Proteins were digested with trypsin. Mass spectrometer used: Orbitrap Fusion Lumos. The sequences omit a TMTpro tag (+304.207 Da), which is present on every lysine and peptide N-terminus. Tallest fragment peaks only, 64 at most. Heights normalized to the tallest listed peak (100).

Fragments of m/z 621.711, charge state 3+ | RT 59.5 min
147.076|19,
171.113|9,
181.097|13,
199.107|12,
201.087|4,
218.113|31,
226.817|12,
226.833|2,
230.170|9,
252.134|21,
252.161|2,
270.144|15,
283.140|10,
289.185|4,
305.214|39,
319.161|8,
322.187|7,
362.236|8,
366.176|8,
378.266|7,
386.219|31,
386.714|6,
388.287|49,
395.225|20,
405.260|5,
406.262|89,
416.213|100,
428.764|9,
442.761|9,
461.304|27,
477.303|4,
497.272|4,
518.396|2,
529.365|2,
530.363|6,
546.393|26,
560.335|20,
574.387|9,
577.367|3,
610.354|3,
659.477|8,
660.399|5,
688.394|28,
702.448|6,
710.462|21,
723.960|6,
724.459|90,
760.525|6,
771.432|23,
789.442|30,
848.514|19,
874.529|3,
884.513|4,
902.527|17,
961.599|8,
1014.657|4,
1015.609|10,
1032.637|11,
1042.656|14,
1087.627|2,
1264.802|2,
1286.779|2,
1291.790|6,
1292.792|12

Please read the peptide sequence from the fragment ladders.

The neutral mass calculated from the precursor m/z 621.711 and charge 3+ is 1862.111 Da.

The y-ion series, read from the C-terminus, with a start of 19.018 (water plus a proton):
y1 147.076: +128.058 = Q
y2 218.113: +71.037 = A
y3 319.161: +101.048 = T
y4 416.213: +97.052 = P
y5 848.514: +432.301 = K(+304.21)
y6 961.599: +113.085 = L/I
Intact peptide (MH+) less the final y ion: 901.52 = a gap that this step does not resolve

b series from the N-terminal end, starting value H+ (1.007):
b1 406.262: +405.255 = T with the terminal +304.21
b3 560.335: +154.073 = possibly G + P (order not shown)
b4 688.394: +128.059 = Q
b5 789.442: +101.048 = T
b6 902.527: +113.085 = L/I
b7 1015.609: +113.082 = L/I

What the steps support is T<gap 154.073>QTLLKPTAQ; they leave the rest open. L = Leu or Ile.

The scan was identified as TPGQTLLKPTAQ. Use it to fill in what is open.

PG weighs 154.074, for the gap of 154.073.
Total: 1862.112 Da calculated, 1862.111 Da from the precursor.

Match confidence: secure
Peaks accounted for:
y4 416.213
b8 2+ 724.459
b1 406.262
cleaved tag 305.214
y2 218.113
b5 789.442
b4 688.394
int. LK 546.393
b5-H2O 771.432
int. PTA-H2O 252.134
b3 560.335
y5 848.514
y1 147.076
b6 902.527
int. PTA 270.144
int. PT-H2O 181.097
int. PT 199.107
b7 1015.609
int. PGQ 283.140
int. PT-CO 171.113
y3 319.161
int. LLK 659.477
y6 961.599
a1 378.266
int. TLLK 760.525
int. KPTA 702.448
int. KP 530.363
a4 660.399
y2-NH3 201.087
int. PGQTL 497.272
b6-H2O 884.513
int. PGQTLL 610.354
a6 874.529
int. LK-CO 518.396